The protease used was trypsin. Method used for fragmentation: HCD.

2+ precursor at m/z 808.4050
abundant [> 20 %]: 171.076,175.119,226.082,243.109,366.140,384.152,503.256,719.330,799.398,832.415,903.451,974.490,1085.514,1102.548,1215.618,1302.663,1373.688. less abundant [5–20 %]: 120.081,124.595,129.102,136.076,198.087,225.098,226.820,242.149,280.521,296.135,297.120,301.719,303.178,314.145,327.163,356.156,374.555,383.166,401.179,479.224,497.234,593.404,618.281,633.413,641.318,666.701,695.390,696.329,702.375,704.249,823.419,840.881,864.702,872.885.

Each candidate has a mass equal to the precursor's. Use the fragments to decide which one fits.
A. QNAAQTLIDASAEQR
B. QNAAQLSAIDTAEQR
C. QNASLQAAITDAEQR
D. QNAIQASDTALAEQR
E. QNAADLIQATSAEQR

Option C, QNASLQAAITDAEQR.

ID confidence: secure, 99%
Fragment matches: 974.49: y9, 1102.55: y10, 903.45: y8, 832.42: y7, 719.33: y6, 1302.66: y12, 799.40: precursor-H2O++, 503.26: y4, 175.12: y1, 1373.69: y13, 384.15: b4-NH3, 226.08: b2-NH3, 243.11: b2, 1085.51: y10-NH3, 297.12: b3-NH3, 401.18: b4, 314.15: b3, 225.10: b2-H2O, 383.17: b4-H2O, 296.14: b3-H2O, 242.15: internal-LQ, 303.18: y2, 696.33: b7-NH3, 618.28: y5, 497.23: b5-NH3